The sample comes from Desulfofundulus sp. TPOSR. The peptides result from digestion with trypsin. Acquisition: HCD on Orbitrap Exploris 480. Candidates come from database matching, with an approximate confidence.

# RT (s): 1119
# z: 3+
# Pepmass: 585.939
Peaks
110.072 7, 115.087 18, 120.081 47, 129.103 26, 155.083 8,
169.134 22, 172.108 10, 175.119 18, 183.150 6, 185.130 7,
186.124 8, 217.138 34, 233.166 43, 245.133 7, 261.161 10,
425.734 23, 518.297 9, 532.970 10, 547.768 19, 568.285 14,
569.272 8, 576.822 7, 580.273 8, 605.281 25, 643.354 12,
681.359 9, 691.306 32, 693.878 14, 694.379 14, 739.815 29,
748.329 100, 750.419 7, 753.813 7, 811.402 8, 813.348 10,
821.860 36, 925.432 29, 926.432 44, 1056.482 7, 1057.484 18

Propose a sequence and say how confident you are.
1. LFNGDDEDSTTMVRR (near certain, 99%)

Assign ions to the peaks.
748.329: y13^2, 120.081: imm. F, 233.166: a2, 821.860: y14^2, 691.306: y12^2, 739.815: y13-NH3^2, 605.281: y10^2, 425.734: y7^2, 547.768: y9^2, 175.119: y1, 813.348: y14-NH3^2, 261.161: b2

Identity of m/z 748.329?
Identity of m/z 748.329: y13^2 - the last 13 residues (NGDDEDSTTMVRR), charge 2+.

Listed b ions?
b2.

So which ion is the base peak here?
The identity of the m/z 748.329 peak is y13^2: the last 13 residues (NGDDEDSTTMVRR), charge 2+.

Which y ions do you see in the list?
y1, y7, y9, y10, y12, y13 and y14.